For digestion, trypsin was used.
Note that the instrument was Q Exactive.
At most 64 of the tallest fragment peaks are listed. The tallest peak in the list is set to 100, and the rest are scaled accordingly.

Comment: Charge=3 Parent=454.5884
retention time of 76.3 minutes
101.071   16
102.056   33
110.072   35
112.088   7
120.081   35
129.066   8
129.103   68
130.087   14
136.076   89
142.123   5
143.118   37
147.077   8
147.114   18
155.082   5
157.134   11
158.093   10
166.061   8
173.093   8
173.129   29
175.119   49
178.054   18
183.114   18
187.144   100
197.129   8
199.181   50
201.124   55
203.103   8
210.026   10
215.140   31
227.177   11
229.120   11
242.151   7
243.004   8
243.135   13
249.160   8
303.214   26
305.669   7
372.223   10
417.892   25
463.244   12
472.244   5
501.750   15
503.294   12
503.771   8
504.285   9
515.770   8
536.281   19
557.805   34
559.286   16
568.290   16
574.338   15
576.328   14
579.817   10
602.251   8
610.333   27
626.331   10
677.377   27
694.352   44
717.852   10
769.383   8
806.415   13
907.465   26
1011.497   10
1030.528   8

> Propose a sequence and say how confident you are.
LIEVTETIC[+57.0215]KR
Posterior probability: 99%

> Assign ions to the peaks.
y1 (175.119), y2 (303.214), y3 (463.244), y4 (576.328), y5 (677.377), y6 (806.415), y7 (907.465), y8^2+ (503.771), y9^2+ (568.290), b2 (227.177), y1-NH3 (158.093), y9-H2O^2+ (559.286), a2 (199.181), Imm-E (102.056), Imm-R-NH3 (112.088)

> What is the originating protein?
Protein canopy homolog 3 (CNPY3, Q9BT09, Homo sapiens), residues 96 to 106; it is shared, with other genes numbering 1.

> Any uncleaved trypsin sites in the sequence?
missed=1; after K10.

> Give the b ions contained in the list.
b2.